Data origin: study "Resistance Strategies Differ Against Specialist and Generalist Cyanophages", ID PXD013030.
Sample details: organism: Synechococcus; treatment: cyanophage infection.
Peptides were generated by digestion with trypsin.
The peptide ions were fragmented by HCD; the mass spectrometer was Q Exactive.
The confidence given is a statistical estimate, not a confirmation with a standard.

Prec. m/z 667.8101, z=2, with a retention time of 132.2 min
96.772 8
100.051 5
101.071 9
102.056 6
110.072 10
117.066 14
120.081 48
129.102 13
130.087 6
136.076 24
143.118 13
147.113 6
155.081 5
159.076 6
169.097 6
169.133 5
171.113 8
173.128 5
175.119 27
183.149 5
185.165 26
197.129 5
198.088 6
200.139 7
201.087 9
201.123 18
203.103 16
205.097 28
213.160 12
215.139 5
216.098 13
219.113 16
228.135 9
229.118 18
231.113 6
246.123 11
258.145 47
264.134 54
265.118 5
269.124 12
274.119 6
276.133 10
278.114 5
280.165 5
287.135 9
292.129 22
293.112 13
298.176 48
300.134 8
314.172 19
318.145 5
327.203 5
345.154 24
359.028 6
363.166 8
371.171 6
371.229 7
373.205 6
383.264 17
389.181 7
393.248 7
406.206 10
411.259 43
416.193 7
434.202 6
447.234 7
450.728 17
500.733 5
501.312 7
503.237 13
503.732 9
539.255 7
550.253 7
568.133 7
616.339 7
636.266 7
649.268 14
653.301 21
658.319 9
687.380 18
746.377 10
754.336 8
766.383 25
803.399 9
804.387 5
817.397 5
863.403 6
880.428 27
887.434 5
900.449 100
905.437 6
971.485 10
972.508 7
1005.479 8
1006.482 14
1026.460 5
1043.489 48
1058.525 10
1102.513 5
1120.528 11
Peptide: [Carbamidomethyl]-SFYNLNSNYR, tentative, 60%
Annotated peaks: {"117.066": "a1+", "120.081": "Imm-F", "136.076": "Imm-Y", "175.119": "y1+", "264.134": "a2+", "274.119": "b2-H2O+", "292.129": "b2+", "318.145": "y5-H2O++", "539.255": "y4+", "636.266": "y5-NH3+", "653.301": "y5+", "766.383": "y6+", "863.403": "y7-NH3+", "880.428": "y7+", "1026.460": "y8-NH3+", "1043.489": "y8+"}